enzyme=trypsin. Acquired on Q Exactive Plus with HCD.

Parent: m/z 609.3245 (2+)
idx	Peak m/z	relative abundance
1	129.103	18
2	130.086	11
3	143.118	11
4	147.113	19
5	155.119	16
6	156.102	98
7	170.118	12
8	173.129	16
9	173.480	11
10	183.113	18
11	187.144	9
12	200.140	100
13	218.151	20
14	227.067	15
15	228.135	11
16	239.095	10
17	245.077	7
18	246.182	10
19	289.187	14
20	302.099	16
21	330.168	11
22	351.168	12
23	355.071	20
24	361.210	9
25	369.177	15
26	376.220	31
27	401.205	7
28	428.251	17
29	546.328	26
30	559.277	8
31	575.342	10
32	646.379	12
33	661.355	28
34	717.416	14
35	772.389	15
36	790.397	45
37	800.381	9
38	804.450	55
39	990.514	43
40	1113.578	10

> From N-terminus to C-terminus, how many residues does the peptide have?
11 residues.

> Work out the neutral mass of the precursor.
Take the m/z, subtract 1.00728, multiply what remains by 2, and you get 1216.634 Da.

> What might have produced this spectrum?
* NLK[Lactyl]EDGISAAK (prob. 0.90)

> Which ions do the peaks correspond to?
129.103	y1-18
130.086	y1-17
147.113	y1
200.140	a2
218.151	y2
227.067	ED-18 internal
228.135	b2
245.077	ED internal
289.187	y3
302.099	EDG internal
330.168	K[Lactyl]E internal
376.220	y4
428.251	b3
546.328	y6
661.355	y7
772.389	y8-18
790.397	y8
990.514	y9